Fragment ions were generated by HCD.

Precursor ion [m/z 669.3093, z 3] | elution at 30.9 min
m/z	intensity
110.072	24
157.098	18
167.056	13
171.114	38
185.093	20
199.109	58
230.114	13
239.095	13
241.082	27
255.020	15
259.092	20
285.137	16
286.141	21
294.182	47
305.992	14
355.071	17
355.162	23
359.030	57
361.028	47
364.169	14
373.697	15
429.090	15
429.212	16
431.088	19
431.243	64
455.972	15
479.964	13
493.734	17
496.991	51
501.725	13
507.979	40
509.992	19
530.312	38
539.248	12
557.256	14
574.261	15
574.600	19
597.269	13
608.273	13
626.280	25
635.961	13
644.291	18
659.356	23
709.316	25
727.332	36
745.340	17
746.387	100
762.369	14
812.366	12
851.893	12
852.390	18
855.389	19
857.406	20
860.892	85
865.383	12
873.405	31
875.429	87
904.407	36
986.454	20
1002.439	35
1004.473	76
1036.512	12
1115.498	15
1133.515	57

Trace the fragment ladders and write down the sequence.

Precursor m/z = 669.3093, charge = 3+, neutral mass = 2004.906 Da.

Starting from water plus a proton (19.018), the y series reads from the C-terminus:
y2 294.182: +275.164 = a gap, perhaps F + K
y3 431.243: +137.061 = H
y4 530.312: +99.069 = V
y5 659.356: +129.044 = E
y6 746.387: +87.031 = S
y7 875.429: +129.042 = E
y8 1004.473: +129.044 = E
y9 1133.515: +129.042 = E
Gap between the last y ion and the whole peptide (MH+): 872.40 = unidentified residues

b series, reading in from the N-terminus, initial value a proton (1.007):
b2 199.109: +198.102 = a gap, perhaps P + T
b3 286.141: +87.032 = S
b? 557.256: +271.115 = a gap, perhaps D + R
b? 644.291: +87.035 = S
b? 745.340: +101.049 = T
b? 873.405: +128.065 = Q
b? 1002.439: +129.034 = E

Result: {198.102}S{271.115}STQEEESEVH{275.164}, incomplete where a mass is shown.

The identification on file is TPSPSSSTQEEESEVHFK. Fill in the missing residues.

198.102 = TP (calculated 198.100)
271.115 = PSS (calculated 271.117)
275.164 = FK (calculated 275.163)
Its calculated mass is 2004.891 Da, and the precursor gives 2004.906.

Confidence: fairly high, 95%
Annotation: 110.07 [H immonium]; 157.10 [int PS-CO]; 171.11 [a2]; 185.09 [int PS]; 199.11 [b2]; 230.11 [int TQ]; 241.08 [int EE-H2O]; 259.09 [int EE]; 285.14 [int HF]; 286.14 [b3]; 294.18 [y2]; 373.70 [y6^2+]; 429.21 [y7-H2O^2+]; 431.24 [y3]; 493.73 [y8-H2O^2+]; 530.31 [y4]; 539.25 [b6-H2O]; 557.26 [b6]; 574.26 [y15^3+]; 574.60 [y15^3+ 13C]; 626.28 [b7-H2O]; 644.29 [b7]; 659.36 [y5]; 727.33 [b8-H2O]; 745.34 [b8]; 746.39 [y6]; 812.37 [y14^2+]; 851.89 [y15-H2O^2+]; 852.39 [y15-H2O^2+ 13C]; 855.39 [b9-H2O]; 860.89 [y15^2+]; 873.41 [b9]; 875.43 [y7]; 904.41 [y16^2+]; 986.45 [y8-H2O]; 1002.44 [b10]; 1004.47 [y8]; 1115.50 [y9-H2O]; 1133.52 [y9]